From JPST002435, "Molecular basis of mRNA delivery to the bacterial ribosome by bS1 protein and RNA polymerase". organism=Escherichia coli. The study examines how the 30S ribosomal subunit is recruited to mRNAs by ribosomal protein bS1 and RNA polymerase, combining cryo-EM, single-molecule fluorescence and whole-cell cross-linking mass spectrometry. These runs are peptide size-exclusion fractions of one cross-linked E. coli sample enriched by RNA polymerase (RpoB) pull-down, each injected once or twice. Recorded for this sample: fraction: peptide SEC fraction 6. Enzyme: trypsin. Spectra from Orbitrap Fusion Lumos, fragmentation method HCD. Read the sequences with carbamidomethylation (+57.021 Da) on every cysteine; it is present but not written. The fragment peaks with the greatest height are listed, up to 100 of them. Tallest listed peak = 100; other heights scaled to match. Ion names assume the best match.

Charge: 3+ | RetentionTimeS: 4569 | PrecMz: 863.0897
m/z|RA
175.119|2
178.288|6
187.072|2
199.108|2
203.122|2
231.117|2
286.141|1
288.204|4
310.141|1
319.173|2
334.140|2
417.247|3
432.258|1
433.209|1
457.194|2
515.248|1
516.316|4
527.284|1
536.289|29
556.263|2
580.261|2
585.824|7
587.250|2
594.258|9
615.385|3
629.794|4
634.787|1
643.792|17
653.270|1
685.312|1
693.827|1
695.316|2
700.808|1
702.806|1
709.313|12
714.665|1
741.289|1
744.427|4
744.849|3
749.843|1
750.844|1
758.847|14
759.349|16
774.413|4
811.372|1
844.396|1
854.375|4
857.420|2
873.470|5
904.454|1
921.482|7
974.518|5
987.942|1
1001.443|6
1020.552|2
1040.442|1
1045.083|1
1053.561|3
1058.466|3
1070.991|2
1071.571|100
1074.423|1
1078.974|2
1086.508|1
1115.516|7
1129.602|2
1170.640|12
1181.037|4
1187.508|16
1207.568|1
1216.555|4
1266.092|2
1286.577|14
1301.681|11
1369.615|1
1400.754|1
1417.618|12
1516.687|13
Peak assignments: 175.119 -> y1, 288.204 -> y2, 417.247 -> y3, 516.316 -> y4, 615.385 -> y5, 744.427 -> y6, 873.470 -> y7, 974.518 -> y8, 1071.571 -> y9, 536.289 -> y9(2+), 1170.640 -> y10, 585.824 -> y10(2+), 1301.681 -> y11, 1400.754 -> y12, 741.289 -> b6, 854.375 -> b7, 1001.443 -> b8, 1058.466 -> b9, 1187.508 -> b10, 594.258 -> b10(2+), 1286.577 -> b11, 643.792 -> b11(2+), 1417.618 -> b12, 709.313 -> b12(2+), 1516.687 -> b13, 758.847 -> b13(2+), 1053.561 -> y9-18, 527.284 -> y9-18(2+), 634.787 -> b11-18(2+), 749.843 -> b13-18(2+), 857.420 -> prec-17(3+), 187.072 -> GE internal, 199.108 -> PT internal, 203.122 -> VM-28 internal, 231.117 -> VM internal, 286.141 -> GEV internal, 334.140 -> FGE internal, 433.209 -> DLFG internal, 457.194 -> PTEE internal, 556.263 -> PTEEV internal, 759.349 -> b13(2+) 13C
Assignment: LHN(+0.98)MEDLFGEVMVPTEEVVEIR (confidence 90%)
Modified residues: deamidation on N3 | Chemical formula: C113H179N27O38S2 | Theoretical neutral mass: 2586.2346 Da | Mass error: +4.9 ppm | Share of listed intensity explained: 82% | Protein: Transcription termination/antitermination protein NusG (nusG, P0AFG1) | Location: 32-53 | Neutral mass: 2586.247 Da | Residues the ladder does not order: L1-D6